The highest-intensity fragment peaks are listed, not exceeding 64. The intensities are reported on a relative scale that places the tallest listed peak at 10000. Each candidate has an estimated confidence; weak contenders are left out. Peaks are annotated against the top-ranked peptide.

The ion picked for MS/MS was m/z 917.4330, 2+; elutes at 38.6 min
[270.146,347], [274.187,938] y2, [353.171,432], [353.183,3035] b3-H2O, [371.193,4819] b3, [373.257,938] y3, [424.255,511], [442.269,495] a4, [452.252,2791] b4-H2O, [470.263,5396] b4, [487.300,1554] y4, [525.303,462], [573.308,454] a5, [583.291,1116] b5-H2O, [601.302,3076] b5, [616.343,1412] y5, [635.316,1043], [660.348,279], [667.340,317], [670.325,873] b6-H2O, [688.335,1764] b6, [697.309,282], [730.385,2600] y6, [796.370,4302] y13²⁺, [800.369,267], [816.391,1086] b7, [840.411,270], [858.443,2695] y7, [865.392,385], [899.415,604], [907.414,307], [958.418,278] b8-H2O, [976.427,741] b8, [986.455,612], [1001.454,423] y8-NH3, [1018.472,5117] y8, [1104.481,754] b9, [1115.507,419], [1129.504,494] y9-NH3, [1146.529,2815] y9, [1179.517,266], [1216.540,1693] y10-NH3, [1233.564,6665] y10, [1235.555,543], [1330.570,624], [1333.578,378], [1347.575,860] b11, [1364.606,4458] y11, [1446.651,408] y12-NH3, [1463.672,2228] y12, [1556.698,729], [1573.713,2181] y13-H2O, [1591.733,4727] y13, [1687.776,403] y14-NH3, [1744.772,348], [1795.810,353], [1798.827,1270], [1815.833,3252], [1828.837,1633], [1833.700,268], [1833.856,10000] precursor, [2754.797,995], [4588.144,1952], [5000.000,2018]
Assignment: EIQVMSQC[Carbamidomethyl]QNENVVR (prob. 0.99)
Modifications: carbamidomethylation on C8; Monoisotopic mass: 1832.8509 Da; Precursor mass error: +0.3 ppm; Matched intensity: 80%; Cleavages seen: 12 of 14; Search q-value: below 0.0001; Measured neutral mass: 1832.851 Da; Residues the ladder does not order: E1-I2, V14-R15

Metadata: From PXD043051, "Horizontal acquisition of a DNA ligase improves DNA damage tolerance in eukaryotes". The analysed material came from Adineta vaga. Experimental condition: material: whole animal soluble protein extract. Proteolysis was carried out with trypsin. Instrument | timsTOF Pro.